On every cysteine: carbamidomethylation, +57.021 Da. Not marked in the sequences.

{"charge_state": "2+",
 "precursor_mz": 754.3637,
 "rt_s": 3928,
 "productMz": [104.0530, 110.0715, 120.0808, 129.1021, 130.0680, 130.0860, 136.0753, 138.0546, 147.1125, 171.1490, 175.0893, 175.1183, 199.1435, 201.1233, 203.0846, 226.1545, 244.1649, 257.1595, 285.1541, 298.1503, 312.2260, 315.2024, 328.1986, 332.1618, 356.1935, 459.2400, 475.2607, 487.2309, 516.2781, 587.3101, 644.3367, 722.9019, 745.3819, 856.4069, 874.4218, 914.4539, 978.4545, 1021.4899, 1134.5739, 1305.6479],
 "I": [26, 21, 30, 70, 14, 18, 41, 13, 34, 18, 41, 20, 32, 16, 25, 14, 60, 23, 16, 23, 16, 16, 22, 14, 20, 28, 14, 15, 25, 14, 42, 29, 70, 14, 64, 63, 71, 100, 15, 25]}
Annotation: y1 at 147.1125; y2 at 244.1649; y3 at 315.2024; y6 at 516.2781; y7 at 587.3101; y8 at 644.3367; y9 at 745.3819; y10 at 874.4218; y11 at 1021.4899; y12 at 1134.5739; y15 at 1305.6479; b2 at 203.0846; b6 at 487.2309; y1-H2O at 129.1021; y1-NH3 at 130.0860; y2-H2O at 226.1545; y10-H2O at 856.4069; a2 at 175.0893; a6 at 459.2400; int. GGGL at 285.1541; imm. M at 104.0530; imm. F at 120.0808
Peptide: MAGGGLFETGAGGSAPK
Confidence in the match: very strong
PTMs: none | Matched intensity: 62% | Cleavage: one end was not made by the enzyme

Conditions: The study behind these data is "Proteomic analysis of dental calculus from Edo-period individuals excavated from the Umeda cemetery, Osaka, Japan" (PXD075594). Conditions of this sample: organism: Homo sapiens; material: dental calculus (archaeological). Digest: trypsin. Instrument: Q Exactive Plus (fragmentation by HCD).